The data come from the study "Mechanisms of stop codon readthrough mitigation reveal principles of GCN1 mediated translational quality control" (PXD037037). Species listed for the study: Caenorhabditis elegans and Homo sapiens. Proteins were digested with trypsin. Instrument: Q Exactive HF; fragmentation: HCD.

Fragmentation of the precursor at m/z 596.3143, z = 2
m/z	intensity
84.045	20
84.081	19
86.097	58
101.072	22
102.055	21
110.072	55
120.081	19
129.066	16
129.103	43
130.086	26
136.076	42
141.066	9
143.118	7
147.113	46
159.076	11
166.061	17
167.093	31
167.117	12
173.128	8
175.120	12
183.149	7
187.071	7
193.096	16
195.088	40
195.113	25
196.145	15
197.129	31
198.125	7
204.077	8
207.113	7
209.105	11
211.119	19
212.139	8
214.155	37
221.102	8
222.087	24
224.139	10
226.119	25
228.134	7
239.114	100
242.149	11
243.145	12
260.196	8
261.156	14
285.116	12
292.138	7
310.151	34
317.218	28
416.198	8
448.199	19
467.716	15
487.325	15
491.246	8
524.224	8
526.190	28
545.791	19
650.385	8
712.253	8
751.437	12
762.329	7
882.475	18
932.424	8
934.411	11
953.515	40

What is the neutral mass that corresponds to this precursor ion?
M = (m/z − 1.00728) × 2 = 1190.614 Da.

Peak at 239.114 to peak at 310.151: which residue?
Observed difference: 71.037. Matching residue: alanine (A). Residue mass: 71.037.

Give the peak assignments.
147.113: y1 | 260.196: y2 | 317.218: y3 | 487.325: y5 | 650.385: y6 | 751.437: y7 | 882.475: y8 | 953.515: y9 | 545.791: y10++ | 239.114: b2 | 310.151: b3 | 762.329: b7 | 932.424: b9 | 129.103: y1-H2O | 130.086: y1-NH3 | 221.102: b2-H2O | 292.138: b3-H2O | 524.224: b5-H2O | 211.119: a2 | 209.105: int. HA | 228.134: int. GIG | 84.081: imm. K-NH3 | 86.097: imm. L/I | 110.072: imm. H | 136.076: imm. Y

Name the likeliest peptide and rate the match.
THAMTYGIGLK
Assignment confidence: 99%